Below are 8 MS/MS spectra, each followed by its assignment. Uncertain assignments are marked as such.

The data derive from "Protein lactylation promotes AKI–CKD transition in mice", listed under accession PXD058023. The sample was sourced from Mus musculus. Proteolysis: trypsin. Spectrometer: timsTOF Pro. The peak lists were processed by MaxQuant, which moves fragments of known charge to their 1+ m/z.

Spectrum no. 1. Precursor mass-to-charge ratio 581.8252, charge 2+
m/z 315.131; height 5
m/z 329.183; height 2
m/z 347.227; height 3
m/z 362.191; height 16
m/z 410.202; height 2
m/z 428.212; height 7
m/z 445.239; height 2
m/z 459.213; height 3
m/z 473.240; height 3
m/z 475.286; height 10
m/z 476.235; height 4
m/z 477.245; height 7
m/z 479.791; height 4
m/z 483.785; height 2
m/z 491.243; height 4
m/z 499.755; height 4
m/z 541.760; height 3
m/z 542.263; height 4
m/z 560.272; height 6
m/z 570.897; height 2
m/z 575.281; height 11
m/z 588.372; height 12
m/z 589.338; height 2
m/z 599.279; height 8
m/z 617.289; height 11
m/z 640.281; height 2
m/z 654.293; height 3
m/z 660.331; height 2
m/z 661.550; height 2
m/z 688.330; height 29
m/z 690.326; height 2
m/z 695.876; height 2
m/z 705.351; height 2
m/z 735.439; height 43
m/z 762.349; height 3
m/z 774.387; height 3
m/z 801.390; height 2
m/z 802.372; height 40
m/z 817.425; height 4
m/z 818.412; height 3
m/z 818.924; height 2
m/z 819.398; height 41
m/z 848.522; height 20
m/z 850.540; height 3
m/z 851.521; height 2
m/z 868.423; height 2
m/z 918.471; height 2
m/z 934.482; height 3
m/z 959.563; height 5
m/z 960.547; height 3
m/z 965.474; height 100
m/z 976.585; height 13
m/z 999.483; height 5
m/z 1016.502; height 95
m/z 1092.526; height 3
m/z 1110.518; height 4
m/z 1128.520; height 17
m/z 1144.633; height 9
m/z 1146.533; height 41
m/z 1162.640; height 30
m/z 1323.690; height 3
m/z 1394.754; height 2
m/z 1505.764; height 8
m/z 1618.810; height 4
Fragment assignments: 735.439: y5; 1162.640: p; 848.522: y6; 976.585: y7; 588.372: y4; 575.281: b5; 475.286: y3; 428.212: b4; 315.131: b3; 959.563: y7-NH3; 347.227: y2; 410.202: b4-H2O
Possible identities:
1) DAQLFIQK[+72.0211]K (70%)
2) another sequence or form (30%)

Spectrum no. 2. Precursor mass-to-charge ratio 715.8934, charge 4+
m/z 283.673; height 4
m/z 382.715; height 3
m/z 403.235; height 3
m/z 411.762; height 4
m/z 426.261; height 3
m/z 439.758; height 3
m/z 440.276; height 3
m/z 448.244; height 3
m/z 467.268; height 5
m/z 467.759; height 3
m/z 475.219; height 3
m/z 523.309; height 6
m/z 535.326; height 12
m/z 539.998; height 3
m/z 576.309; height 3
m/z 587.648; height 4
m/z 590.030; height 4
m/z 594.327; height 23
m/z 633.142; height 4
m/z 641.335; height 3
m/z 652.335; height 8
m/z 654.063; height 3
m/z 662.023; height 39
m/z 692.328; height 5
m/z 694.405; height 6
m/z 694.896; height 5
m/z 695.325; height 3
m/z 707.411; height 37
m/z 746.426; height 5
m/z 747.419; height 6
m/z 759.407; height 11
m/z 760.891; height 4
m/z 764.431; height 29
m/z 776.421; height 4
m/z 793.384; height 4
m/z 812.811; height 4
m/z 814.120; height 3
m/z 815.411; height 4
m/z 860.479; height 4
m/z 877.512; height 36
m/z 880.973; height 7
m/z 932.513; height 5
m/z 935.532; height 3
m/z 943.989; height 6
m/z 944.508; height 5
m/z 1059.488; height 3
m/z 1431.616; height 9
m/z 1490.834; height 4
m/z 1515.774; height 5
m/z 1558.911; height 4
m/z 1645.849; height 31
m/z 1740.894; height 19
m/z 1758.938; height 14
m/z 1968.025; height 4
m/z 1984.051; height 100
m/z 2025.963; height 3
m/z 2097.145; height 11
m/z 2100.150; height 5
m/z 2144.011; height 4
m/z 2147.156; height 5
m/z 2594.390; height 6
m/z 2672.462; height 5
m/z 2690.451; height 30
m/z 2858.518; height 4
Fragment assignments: 1984.051: y16; 662.023: y16+++; 877.512: b9; 1645.849: y13; 2690.451: y23; 764.431: b8; 594.327: int PPGLTQ; 1758.938: y14; 535.326: b6; 2097.145: y17; 759.407: y12++; 652.335: y11++; 943.989: y15++; 2672.462: y23-H2O; 746.426: b8-H2O; 860.479: b9-NH3
Possible identities:
1) VAPPGLTQIPQIQK[+86.0368]TEISFRPNDPK (40%)
2) another sequence or form (60%)

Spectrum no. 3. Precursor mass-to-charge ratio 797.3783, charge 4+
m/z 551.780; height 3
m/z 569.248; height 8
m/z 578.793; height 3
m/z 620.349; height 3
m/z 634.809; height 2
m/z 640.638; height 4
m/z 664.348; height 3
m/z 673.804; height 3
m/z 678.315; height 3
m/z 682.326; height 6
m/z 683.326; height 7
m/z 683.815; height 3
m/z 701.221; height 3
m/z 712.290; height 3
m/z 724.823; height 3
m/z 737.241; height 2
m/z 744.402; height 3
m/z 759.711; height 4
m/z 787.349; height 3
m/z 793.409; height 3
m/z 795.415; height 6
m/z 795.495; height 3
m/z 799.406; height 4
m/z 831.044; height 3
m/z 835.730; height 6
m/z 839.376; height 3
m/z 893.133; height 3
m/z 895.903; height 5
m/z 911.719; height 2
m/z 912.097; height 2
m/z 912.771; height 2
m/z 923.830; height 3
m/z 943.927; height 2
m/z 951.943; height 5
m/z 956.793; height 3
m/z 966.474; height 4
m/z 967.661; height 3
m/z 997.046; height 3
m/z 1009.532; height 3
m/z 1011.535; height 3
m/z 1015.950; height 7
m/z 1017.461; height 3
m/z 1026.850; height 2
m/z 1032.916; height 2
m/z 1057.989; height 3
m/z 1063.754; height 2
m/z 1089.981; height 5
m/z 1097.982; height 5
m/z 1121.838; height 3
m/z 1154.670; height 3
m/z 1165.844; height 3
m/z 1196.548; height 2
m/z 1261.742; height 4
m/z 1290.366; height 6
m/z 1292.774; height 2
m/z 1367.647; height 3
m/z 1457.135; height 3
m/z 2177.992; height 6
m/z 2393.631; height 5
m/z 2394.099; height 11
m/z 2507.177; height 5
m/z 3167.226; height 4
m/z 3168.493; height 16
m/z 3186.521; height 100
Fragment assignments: 3186.521: p; 569.248: y4; 1015.950: b16++; 2177.992: b17; 795.415: y6; 682.326: y5; 835.730: b19+++; 951.943: b15++; 578.793: y8++; 1009.532: y7; 1196.548: b18++
Possible identities:
1) YKPVC[+57.0215]NQVEC[+57.0215]HPYLNQM[+15.9949]K[+86.0368]LLDFC[+57.0215]K (40%)
2) another sequence or form (60%)

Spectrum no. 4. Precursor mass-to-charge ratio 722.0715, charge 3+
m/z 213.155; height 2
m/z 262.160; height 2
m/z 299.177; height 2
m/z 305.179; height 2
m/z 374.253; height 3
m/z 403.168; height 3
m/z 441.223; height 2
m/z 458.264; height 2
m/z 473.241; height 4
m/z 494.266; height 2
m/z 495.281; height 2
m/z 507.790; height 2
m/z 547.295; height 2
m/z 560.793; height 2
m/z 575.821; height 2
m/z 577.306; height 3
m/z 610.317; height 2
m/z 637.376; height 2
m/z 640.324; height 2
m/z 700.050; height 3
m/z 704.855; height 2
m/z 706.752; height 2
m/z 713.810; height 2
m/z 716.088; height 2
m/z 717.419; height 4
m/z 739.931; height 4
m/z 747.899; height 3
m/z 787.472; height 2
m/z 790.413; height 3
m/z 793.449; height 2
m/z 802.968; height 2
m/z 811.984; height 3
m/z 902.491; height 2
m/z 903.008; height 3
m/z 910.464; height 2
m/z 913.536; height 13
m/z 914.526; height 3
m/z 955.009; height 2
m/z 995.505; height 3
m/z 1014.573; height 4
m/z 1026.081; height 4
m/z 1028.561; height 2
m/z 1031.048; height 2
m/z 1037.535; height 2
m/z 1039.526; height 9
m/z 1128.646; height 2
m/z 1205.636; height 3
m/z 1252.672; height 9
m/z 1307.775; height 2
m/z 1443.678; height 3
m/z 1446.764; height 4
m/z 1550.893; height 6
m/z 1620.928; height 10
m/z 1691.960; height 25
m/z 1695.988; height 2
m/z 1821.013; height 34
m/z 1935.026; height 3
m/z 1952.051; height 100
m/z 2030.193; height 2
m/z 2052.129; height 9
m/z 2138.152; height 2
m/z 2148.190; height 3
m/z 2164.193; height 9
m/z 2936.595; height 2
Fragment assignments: 1952.051: y18; 1821.013: y17; 1691.960: y16; 913.536: y9; 1620.928: y15; 2164.193: p; 1014.573: y10; 1026.081: y19++; 717.419: y7; 473.241: b4; 739.931: y13++; 1935.026: y18-NH3; 507.790: y10++; 1037.535: b9; 902.491: y17-NH3++; 575.821: b10++
Possible identities:
1) IVMEAAAK[+86.0368]HLTPVTLELGGK (85%)
2) another sequence or form (15%)
Monoisotopic mass: 2163.1973 Da
Intensity explained: 63%
Bond coverage: 10 of 19
Residues the ladder does not order: K8-H9, P12-V13, T14-K20

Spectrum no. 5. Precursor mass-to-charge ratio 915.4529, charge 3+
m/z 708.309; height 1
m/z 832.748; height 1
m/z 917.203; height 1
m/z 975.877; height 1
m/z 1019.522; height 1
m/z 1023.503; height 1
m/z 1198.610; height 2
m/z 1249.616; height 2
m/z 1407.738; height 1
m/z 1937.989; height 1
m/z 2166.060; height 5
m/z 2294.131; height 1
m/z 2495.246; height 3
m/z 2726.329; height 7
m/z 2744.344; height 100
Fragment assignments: 2744.344: p; 2166.060: y18; 2294.131: y19; 708.309: b6; 832.748: y21+++; 1023.503: b9; 1407.738: y11
Possible identities:
1) TFTTQETITNAETAK[+114.0429]EWFLEAAK (25%)
2) TFTTQETITNAETAKEWFLEAAK[+114.0429] (5%)
3) another sequence or form (70%)
Too few site-determining ions to place the modification firmly.

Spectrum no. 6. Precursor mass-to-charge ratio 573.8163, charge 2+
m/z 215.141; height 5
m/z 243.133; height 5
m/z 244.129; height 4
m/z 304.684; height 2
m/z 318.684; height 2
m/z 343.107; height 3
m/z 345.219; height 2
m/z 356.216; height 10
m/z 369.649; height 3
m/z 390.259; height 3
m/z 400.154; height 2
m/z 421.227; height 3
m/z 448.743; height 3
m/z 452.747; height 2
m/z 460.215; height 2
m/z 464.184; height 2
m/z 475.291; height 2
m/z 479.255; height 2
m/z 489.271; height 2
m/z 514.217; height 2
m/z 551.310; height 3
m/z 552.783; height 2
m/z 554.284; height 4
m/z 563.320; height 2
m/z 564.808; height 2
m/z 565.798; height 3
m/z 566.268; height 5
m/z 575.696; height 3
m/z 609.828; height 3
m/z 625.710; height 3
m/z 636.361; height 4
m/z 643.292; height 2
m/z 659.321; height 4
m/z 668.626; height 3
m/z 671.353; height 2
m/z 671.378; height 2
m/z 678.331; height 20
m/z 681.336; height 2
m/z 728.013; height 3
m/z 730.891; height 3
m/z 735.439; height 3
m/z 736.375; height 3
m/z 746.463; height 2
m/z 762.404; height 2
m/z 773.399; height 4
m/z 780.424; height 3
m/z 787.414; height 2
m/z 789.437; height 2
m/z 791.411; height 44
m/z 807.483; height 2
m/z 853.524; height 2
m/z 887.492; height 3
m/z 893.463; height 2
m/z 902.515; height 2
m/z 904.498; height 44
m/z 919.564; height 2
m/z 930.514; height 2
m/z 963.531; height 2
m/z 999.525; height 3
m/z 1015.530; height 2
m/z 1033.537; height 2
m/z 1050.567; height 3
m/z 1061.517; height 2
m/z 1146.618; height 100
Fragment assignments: 1146.618: p; 904.498: y7; 791.411: y6; 678.331: y5; 356.216: b3; 243.133: b2; 215.141: a2; 773.399: y6-H2O; 564.808: p-H2O++; 452.747: y7++; 1015.530: y8-H2O; 1033.537: y8
Possible identities:
1) LEIIDK[+86.0368]DSK (45%)
2) LEIIDKDSK[+86.0368] (45%)
Too few site-determining ions to place the modification firmly.
Source protein: Mitochondrial disaggregase (Clpb, Q60649)

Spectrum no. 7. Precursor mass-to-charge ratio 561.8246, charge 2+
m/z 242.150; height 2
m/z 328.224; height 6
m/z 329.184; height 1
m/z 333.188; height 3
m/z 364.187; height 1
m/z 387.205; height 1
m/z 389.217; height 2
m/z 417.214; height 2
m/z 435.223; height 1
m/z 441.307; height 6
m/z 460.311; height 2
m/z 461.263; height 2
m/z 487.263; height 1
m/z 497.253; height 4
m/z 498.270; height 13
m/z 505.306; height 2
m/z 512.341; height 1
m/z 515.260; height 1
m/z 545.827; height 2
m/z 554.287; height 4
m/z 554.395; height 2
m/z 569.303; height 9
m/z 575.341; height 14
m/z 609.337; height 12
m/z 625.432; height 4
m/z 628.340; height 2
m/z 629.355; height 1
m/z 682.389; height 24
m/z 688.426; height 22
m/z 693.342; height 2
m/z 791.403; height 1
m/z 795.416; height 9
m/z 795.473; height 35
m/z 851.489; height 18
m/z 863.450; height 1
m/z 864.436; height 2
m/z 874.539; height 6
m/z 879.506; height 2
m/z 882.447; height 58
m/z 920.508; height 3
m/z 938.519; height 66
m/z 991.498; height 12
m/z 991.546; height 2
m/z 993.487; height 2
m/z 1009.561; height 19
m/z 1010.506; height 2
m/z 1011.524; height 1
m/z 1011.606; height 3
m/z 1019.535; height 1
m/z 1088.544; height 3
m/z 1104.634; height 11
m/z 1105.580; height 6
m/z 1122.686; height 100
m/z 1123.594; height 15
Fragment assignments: 938.519: y7; 688.426: y5; 1009.561: y8; 851.489: y6; 575.341: y4; 920.508: y7-H2O; 460.311: y3; 991.546: y8-H2O; 417.214: b4-H2O; 364.187: int SYL; 435.223: b4
Possible identities:
1) LASYLDK[+86.0368]VK (85%)
2) another sequence or form (15%)
Monoisotopic mass: 1121.6332 Da
Intensity explained: 28%
Bond coverage: 6 of 8
Source protein: Keratin, type I cytoskeletal 18 (Krt18, P05784)
Residues the ladder does not order: K7-K9

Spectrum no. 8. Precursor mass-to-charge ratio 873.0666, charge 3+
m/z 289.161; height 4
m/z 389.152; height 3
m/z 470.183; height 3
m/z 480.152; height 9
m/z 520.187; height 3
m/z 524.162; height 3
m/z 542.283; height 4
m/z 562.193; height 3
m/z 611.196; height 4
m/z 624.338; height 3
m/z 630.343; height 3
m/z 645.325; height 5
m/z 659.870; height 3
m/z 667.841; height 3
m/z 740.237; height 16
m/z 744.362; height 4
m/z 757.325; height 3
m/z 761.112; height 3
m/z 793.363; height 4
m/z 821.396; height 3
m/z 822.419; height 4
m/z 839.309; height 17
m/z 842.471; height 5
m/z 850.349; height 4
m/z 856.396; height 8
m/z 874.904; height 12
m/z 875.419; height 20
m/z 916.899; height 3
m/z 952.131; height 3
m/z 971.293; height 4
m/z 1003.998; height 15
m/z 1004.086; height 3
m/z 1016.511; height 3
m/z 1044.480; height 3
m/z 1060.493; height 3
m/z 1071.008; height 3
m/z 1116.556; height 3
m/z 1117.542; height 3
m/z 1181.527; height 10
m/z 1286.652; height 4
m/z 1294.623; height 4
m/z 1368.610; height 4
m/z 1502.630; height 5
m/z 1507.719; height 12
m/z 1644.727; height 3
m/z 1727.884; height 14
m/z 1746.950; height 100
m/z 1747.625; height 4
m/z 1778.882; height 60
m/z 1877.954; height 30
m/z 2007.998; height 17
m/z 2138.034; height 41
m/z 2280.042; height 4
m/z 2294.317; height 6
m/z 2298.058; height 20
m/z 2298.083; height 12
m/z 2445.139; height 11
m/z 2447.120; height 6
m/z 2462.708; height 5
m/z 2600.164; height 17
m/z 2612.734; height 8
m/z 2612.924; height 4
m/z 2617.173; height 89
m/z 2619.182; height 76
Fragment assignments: 2617.173: p; 1778.882: y16; 2138.034: y19; 1877.954: y17; 2298.058: y20; 839.309: b7; 740.237: b6; 1003.998: y18++; 1507.719: y14; 2445.139: y21; 1181.527: y11; 480.152: b4; 2280.042: y20-H2O; 611.196: b5; 1294.623: y12; 520.187: int C[+57.0215]MEV; 1044.480: y10; 916.899: b16++
Possible identities:
1) GDFC[+57.0215]MEVGK[+86.0368]NVIHGSDSVESAHR (85%)
2) another sequence or form (15%)
Monoisotopic mass: 2616.1697 Da
Intensity explained: 46%
Bond coverage: 11 of 22
Source protein: Nucleoside diphosphate kinase 3 (Nme3, Q9WV85)
Residues the ladder does not order: G1-D2, G8-K9, N10-V11, G14-D16, S17-R23